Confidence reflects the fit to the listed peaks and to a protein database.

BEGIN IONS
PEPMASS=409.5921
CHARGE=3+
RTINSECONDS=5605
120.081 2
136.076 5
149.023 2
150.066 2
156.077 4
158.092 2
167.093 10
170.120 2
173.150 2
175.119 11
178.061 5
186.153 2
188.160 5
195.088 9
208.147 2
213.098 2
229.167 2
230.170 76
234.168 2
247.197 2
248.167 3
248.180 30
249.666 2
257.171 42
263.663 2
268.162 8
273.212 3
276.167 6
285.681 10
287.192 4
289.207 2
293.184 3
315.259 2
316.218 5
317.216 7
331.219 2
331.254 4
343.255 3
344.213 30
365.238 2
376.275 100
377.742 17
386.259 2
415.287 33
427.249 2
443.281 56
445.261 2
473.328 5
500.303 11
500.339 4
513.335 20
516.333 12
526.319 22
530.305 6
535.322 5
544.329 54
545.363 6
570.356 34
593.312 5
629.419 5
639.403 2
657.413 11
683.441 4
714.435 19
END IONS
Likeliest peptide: [TMT6plex]-GGVTLGHK[TMT6plex]
Reliability: high
PTMs: a TMT 6/10/11-plex tag on the N-terminus and a TMT 6/10/11-plex tag on K8; Formula: C49[13C]8H97N13[15N]2O14; Intensity explained: 74%; Backbone bonds with an ion: 7 of 7; Protein match: Sorbitol dehydrogenase (SORD, Q00796); Protein positions: 168-175; Protein's organism: Homo sapiens; Residues the ladder does not order: none
Fragment assignments: {"int GH-CO": 167.093, "int GH": 195.088, "whole tag": 230.170, "y2(2+)": 257.171, "y3(2+)": 285.681, "b1": 287.192, "a2": 316.218, "b2": 344.213, "y1": 376.275, "a3": 415.287, "b3": 443.281, "y2": 513.335, "a4": 516.333, "b4-H2O": 526.319, "b4": 544.329, "y3": 570.356, "a5": 629.419, "b5-H2O": 639.403, "b5": 657.413, "y4": 683.441, "b6": 714.435}

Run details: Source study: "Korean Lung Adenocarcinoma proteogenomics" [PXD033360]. Derived from Homo sapiens. The sample: material: lung tissue; clinical group: never-smoker lung adenocarcinoma without EGFR or ALK alteration; extract: tryptic peptides, high-pH reversed-phase fraction, global proteome; fraction: 12. The proteins underwent trypsin digestion. Spectra were acquired by HCD fragmentation; the instrument was Q Exactive.